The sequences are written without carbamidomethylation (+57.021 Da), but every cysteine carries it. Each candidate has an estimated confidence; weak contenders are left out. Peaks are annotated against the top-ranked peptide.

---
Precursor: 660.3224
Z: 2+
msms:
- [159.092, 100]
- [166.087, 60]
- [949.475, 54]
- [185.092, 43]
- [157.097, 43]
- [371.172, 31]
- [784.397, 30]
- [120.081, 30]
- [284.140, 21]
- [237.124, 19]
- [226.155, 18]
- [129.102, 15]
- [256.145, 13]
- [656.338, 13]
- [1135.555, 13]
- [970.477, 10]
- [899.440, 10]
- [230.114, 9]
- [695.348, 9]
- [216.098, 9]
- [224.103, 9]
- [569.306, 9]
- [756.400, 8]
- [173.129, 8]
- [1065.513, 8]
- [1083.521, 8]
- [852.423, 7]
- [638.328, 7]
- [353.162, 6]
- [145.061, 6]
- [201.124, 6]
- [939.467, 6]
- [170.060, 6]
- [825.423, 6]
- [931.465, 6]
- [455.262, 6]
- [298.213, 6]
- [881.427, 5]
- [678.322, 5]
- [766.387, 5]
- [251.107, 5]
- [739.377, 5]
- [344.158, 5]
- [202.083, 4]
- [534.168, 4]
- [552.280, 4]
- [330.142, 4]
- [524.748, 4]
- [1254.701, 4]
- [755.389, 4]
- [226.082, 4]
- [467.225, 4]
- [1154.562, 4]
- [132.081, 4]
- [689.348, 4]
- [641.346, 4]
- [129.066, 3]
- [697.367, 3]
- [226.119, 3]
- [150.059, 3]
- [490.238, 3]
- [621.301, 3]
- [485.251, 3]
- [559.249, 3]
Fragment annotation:
y1 166.087
y2 237.124
y8 852.423
y9 949.475
y10 1135.555
b2 185.092
b3 371.172
b6 697.367
b7 825.423
b8 939.467
b10 1083.521
b11 1154.562
y9-H2O 931.465
b3-H2O 353.162
b10-H2O 1065.513
a2 157.097
int GA 129.066
int SG 145.061
int NS 202.083
int SGA 216.098
int PK 226.155
int TQ 230.114
int PW-CO 256.145
int PW 284.140
int QNS 330.142
int TQN 344.158
int PKTQ 455.262
int PKTQN 569.306
int PKTQNS 656.338
immonium F 120.081
immonium W 159.092
ID: SPWPKTQNSGAF (prob. 0.99)
PTMs: none
Share of listed intensity explained: 73%
Backbone bonds with an ion: 8 of 11
Residues whose order the peaks leave open: S1-P2, K5-T6, S9-G10

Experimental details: The sample was prepared from Caenorhabditis elegans. The sample: strain: syp-4::ha(ie29); gfp::cosa-1(meIs8); genotype: HA-tagged SYP-4, GFP-tagged COSA-1; material: meiotic nuclei from germline; time: young adult (48 hours after L1); medium: peptone-enriched nematode growth medium with E. coli OP50; treatment: bait: anti-HA antibody (SYP-4::HA); extract: anti-HA immunoprecipitation, in-gel digestion. Proteins were subjected to digestion with chymotrypsin.